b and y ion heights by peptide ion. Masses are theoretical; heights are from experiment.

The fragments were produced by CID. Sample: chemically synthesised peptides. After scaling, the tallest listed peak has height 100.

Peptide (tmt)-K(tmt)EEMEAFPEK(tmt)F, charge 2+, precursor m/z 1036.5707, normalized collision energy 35
523.344:32 = y2
553.302:4 = b5^2
587.428:19 = b1
588.820:7 = b6^2
652.387:3 = y3
662.355:7 = b7^2
710.881:2 = b8^2
716.471:20 = b2
743.360:1 = y10^2
749.440:95 = y4
775.402:4 = b9^2
845.513:22 = b3
896.508:31 = y5
954.031:100 = b10^2
967.545:32 = y6
976.554:14 = b4
1096.588:9 = y7
1105.596:49 = b5
1176.633:50 = b6
1227.628:16 = y8
1323.702:79 = b7
1356.671:13 = y9
1420.755:2 = b8
1485.713:14 = y10
1549.797:21 = b9

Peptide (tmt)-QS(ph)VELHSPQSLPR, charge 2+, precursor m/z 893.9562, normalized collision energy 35
272.172:72 = y2
358.229:37 = b1
385.256:6 = y3
392.719:21 = y7^2
461.249:4 = y8^2
472.288:12 = y4
502.244:1 = b6^2
517.791:3 = y9^2
525.227:11 = b2
545.760:11 = b7^2
582.312:5 = y10^2
594.287:18 = b8^2
600.346:16 = y5
624.296:12 = b3
631.846:9 = y11^2
658.316:19 = b9^2
697.399:100 = y6
701.832:23 = b10^2
715.345:14 = y12^2
753.338:38 = b4
758.374:28 = b11^2
784.431:85 = y7
806.900:23 = b12^2
866.422:72 = b5
921.490:65 = y8
1003.481:37 = b6
1034.574:62 = y9
1090.513:6 = b7
1163.617:49 = y10
1187.566:2 = b8
1262.685:58 = y11
1315.625:8 = b9
1402.656:28 = b10
1429.683:15 = y12
1515.741:33 = b11
1612.793:12 = b12

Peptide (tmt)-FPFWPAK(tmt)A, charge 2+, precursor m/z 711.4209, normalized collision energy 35
377.239:48 = b1
401.245:1 = y5^2
447.313:4 = y2
474.291:2 = b2
518.350:2 = y3
523.305:3 = y7^2
615.403:64 = y4
621.360:10 = b3
666.897:25 = b7^2
801.482:13 = y5
807.439:24 = b4
948.550:4 = y6
975.529:2 = b6
1045.603:100 = y7

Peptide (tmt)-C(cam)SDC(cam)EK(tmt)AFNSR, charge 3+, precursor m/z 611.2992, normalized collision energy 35
262.151:3 = y2
376.194:3 = y3
390.201:6 = b1
476.282:26 = y6^2
477.233:6 = b2
523.262:4 = y4
540.804:4 = y7^2
592.260:70 = b3
594.299:14 = y5
619.799:19 = b6^2
620.819:100 = y8^2
655.318:36 = b7^2
678.332:6 = y9^2
721.848:17 = y10^2
728.852:30 = b8^2
752.290:3 = b4
785.873:36 = b9^2
829.389:36 = b10^2
881.333:10 = b5
951.557:1 = y6

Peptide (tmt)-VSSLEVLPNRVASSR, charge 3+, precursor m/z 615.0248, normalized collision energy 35
175.119:1 = y1
329.239:6 = b1
338.198:1 = y6^2
349.183:2 = y3
416.271:3 = b2
420.220:5 = y4
443.746:8 = y8^2
500.288:4 = y9^2
503.303:9 = b3
519.289:8 = y5
549.823:48 = y10^2
616.387:1 = b4
662.893:6 = b10^2
670.886:4 = y12^2
712.427:4 = b11^2
714.402:7 = y13^2
745.429:60 = b5
747.946:9 = b12^2
757.918:36 = y14^2
791.462:6 = b13^2
834.978:20 = b14^2
844.498:100 = b6
886.485:3 = y8
957.582:12 = b7

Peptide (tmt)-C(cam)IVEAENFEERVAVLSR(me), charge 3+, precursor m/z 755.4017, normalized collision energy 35
244.663:3 = y4^2
276.167:2 = y2
329.716:7 = y6^2
389.251:9 = y3
390.201:24 = b1
407.767:38 = y7^2
472.288:50 = y8^2
488.319:14 = y4
503.285:18 = b2
536.809:10 = y9^2
559.356:33 = y5
602.353:40 = b3
610.343:22 = y10^2
658.425:61 = y6
667.365:98 = y11^2
731.396:83 = b4
767.405:58 = y13^2
802.433:34 = b5
803.890:27 = b11^2
814.526:11 = y7
831.926:14 = y14^2
853.424:18 = b12^2
881.460:46 = y15^2
888.943:37 = b13^2
931.476:56 = b6
938.477:75 = b14^2
943.568:19 = y8
995.019:27 = b15^2
1038.535:95 = b16^2
1045.519:100 = b7
1072.611:1 = y9
1192.587:13 = b8
1219.679:1 = y10
1321.630:17 = b9
1333.722:3 = y11
1450.672:5 = b10

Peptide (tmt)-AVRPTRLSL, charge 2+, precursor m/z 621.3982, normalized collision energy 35
301.207:8 = b1
400.276:8 = b2
421.764:2 = y7^2
455.793:32 = b6^2
471.298:3 = y8^2
488.319:5 = y4
512.335:15 = b7^2
555.851:34 = b8^2
556.377:100 = b3
589.367:20 = y5
686.420:26 = y6
754.477:3 = b5
842.521:2 = y7
941.589:2 = y8

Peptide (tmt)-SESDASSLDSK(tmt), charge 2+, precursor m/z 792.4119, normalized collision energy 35
317.202:5 = b1
376.276:17 = y1
433.245:3 = y6^2
446.245:17 = b2
463.308:97 = y2
526.277:2 = y8^2
533.277:6 = b3
569.793:2 = y9^2
578.335:12 = y3
634.314:6 = y10^2
648.304:80 = b4
691.419:11 = y4
719.341:21 = b5
806.373:9 = b6
865.483:17 = y6
893.405:12 = b7
936.520:62 = y7
1006.489:5 = b8
1051.547:8 = y8
1121.516:100 = b9
1138.579:17 = y9
1208.548:8 = b10
1267.621:5 = y10

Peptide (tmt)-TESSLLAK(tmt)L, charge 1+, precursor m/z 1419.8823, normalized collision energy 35
460.260:2 = b2
489.360:7 = y2
547.292:2 = b3
560.397:10 = y3
634.325:11 = b4
673.481:9 = y4
747.409:21 = b5
786.565:4 = y5
860.493:33 = b6
873.597:4 = y6
931.530:31 = b7
960.629:16 = y7
1089.672:8 = y8
1288.788:100 = b8